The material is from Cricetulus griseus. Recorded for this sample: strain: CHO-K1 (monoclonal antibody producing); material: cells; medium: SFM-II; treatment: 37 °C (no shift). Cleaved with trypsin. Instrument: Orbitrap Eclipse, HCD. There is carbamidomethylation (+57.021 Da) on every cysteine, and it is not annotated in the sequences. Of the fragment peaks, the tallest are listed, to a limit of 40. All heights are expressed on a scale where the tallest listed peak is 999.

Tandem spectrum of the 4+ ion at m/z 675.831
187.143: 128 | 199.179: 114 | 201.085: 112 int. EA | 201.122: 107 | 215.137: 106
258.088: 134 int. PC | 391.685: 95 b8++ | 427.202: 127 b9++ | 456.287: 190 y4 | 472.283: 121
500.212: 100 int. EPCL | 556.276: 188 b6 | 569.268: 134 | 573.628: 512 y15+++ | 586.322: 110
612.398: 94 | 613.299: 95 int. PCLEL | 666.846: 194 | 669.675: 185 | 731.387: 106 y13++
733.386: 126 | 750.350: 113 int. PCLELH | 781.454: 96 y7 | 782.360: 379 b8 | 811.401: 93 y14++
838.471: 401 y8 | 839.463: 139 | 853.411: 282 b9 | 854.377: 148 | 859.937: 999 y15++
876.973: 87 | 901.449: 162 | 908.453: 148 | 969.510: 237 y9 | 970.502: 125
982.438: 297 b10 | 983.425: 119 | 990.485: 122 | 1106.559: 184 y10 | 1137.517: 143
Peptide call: KPEGSGPEAEPCLELHMGPVEPLAR
Chance of being right: 0.90
Chemical formula: C116H186N32O38S2
Theoretical neutral mass: 2699.3047 Da
Matched intensity: 64%
Backbone bonds with an ion: 11 of 24
Observed mass: 2699.295 Da